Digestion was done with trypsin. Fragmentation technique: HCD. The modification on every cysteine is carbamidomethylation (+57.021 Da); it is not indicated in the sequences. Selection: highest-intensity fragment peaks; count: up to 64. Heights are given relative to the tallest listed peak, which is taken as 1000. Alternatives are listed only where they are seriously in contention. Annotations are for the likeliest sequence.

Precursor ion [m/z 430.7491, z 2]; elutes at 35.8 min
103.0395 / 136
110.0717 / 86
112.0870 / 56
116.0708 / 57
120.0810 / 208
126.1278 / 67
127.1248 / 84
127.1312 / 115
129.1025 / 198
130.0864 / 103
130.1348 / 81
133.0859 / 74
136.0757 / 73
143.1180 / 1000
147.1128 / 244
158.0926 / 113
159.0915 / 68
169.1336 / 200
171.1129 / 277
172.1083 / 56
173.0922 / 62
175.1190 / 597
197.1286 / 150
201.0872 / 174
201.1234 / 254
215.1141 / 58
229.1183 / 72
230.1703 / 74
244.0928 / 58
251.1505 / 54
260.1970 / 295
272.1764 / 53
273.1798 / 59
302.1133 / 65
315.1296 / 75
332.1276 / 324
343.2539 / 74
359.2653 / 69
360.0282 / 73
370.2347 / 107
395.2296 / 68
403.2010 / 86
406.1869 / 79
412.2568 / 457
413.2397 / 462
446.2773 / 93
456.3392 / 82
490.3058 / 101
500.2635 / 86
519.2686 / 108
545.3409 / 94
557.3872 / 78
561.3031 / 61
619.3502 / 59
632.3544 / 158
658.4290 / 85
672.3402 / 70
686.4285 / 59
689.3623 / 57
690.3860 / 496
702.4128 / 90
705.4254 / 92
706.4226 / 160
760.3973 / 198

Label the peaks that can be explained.
147.1128 is y1, 260.1970 is y2, 359.2653 is y3, 490.3058 is y4, 619.3502 is y5, 690.3860 is y6, 395.2296 is y7++, 171.1129 is b2, 129.1025 is y1-H2O, 130.0864 is y1-NH3, 143.1180 is a2, 332.1276 is internal AEM

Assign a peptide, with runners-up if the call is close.
AVAEMVLK (confidence 99%)

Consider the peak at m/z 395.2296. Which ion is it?
m/z 395.2296 is identified as y7++, representing the last 7 residues (VAEMVLK), charge 2+.

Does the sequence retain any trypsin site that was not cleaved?
Zero missed sites.

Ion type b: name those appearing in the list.
b2.